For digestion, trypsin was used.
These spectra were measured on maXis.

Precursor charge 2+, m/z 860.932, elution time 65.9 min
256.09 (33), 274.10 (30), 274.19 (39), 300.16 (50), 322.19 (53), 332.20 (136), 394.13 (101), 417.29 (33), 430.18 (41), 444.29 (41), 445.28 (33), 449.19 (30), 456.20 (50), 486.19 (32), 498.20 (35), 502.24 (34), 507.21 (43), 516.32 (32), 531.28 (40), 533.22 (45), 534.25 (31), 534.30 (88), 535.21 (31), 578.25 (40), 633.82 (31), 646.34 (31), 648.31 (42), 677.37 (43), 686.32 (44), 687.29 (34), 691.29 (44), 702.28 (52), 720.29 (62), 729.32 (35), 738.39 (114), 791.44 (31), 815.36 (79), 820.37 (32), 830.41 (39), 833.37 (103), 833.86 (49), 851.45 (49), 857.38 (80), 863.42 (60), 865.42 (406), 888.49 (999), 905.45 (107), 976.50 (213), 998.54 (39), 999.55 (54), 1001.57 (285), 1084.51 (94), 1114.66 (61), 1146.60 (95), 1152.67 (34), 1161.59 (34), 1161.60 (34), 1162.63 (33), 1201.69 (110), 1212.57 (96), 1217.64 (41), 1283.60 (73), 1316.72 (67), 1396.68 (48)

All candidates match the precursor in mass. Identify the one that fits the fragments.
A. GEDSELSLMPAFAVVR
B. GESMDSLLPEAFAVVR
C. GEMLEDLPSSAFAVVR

Answer: B
Series b and y, matched ions: 2 for A, 11 for B and 3 for C.

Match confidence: almost certain, 99%
Fragment assignments: 256.09 is b(3)-H2O, 274.10 is b(3), 274.19 is y(2), 444.29 is y(4), 720.29 is b(7), 791.44 is y(7), 815.36 is b(8)-H2O, 833.37 is b(8), 888.49 is y(8), 1001.57 is y(9), 1114.66 is y(10), 1201.69 is y(11), 1316.72 is y(12)